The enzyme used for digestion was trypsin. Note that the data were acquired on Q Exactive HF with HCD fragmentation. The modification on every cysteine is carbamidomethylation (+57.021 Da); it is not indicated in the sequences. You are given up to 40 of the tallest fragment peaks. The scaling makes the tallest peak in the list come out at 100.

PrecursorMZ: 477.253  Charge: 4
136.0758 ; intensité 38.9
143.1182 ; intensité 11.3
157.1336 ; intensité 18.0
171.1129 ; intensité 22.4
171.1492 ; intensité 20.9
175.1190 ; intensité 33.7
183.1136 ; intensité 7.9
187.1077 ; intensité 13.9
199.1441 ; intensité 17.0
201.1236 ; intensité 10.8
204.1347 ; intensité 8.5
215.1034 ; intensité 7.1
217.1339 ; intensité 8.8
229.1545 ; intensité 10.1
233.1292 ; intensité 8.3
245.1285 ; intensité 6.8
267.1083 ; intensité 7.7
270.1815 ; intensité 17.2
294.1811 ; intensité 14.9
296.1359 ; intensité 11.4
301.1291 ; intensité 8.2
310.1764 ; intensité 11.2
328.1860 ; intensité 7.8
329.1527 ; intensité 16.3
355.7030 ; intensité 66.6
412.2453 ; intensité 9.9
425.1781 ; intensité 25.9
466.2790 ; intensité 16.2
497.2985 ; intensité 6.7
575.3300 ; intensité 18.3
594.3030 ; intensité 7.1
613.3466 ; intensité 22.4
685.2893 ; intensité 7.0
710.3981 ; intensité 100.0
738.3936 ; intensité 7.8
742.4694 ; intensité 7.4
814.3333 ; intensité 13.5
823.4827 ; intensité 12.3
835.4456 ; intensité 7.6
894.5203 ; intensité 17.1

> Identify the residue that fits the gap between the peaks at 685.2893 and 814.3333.
Here the gap is 129.0440, a match for glutamate (E) with its residue mass of 129.0426.

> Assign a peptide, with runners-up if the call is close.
{"GTHEPYEVVALPFYKR": 0.99}

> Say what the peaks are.
136.0758 = Imm-Y | 143.1182 = internal VA-CO | 171.1129 = internal VA | 171.1492 = internal VV-CO | 175.1190 = y1 | 199.1441 = internal VV | 217.1339 = internal PF-CO | 245.1285 = internal PF | 267.1083 = internal HE | 270.1815 = internal VVA | 296.1359 = b3 | 310.1764 = internal EVV-H2O | 328.1860 = internal EVV | 355.7030 = y5++ | 412.2453 = y6++ | 425.1781 = b4 | 466.2790 = y3 | 497.2985 = y8++ | 613.3466 = y4 | 685.2893 = b6 | 710.3981 = y5 | 814.3333 = b7 | 823.4827 = y6 | 894.5203 = y7

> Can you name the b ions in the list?
b3, b4, b6 and b7.

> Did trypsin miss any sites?
1 skipped, after K15.

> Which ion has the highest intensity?
At m/z 710.3981 the ion is y5, which denotes the last 5 residues (PFYKR), charge 1+.